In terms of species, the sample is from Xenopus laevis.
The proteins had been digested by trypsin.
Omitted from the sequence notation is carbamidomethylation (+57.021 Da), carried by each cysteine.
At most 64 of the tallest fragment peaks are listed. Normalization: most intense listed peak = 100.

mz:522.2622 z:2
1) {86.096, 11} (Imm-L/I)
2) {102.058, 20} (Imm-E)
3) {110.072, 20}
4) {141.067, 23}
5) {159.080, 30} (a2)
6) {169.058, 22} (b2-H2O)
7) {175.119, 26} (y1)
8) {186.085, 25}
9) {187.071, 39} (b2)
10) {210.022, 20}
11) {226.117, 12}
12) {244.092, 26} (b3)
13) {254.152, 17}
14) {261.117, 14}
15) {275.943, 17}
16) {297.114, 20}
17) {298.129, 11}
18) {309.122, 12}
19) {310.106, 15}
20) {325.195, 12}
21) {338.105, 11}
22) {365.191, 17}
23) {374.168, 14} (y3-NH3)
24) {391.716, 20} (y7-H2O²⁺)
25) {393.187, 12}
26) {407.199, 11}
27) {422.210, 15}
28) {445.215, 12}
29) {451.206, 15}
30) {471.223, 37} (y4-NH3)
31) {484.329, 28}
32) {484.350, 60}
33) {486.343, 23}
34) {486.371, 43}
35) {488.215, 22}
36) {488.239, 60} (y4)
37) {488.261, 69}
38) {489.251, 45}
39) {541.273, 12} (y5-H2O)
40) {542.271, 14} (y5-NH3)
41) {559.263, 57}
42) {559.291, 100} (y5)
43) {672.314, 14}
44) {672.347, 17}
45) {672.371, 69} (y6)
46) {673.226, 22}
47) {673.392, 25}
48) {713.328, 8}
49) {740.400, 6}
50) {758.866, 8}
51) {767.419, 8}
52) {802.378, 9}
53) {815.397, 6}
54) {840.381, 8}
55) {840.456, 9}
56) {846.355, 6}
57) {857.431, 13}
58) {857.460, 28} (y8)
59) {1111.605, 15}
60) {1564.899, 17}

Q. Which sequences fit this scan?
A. {"GEGQLAPSER": "99%"}

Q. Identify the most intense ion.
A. m/z 559.291, ion y5, the last 5 residues (APSER), charge 1+.

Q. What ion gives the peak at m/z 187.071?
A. The ion at m/z 187.071 is b2, corresponding to the first 2 residues (GE), charge 1+.

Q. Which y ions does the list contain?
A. y1, y4, y5, y6 and y8.